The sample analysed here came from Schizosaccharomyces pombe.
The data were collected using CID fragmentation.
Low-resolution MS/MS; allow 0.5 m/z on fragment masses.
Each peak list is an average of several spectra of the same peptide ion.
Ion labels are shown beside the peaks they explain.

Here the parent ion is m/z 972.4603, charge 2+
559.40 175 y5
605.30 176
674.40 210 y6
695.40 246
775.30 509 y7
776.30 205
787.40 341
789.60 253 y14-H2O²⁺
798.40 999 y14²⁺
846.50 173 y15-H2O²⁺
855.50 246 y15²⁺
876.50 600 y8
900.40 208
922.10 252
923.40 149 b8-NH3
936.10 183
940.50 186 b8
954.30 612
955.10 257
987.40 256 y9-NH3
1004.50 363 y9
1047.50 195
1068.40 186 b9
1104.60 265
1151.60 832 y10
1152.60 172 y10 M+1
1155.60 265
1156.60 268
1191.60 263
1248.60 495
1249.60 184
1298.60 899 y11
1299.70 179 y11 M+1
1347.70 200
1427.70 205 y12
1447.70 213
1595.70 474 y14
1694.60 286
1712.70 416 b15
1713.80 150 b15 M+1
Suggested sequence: SFNPAEFFQTTDDLVGR (high)
Calculated monoisotopic mass: 1942.9061 Da
Intensity explained: 60%
Bonds covered: 11 of 16
Protein's organism: Schizosaccharomyces pombe
Residues the ladder does not order: S1-F2, P4-A5, D13-V15, G16-R17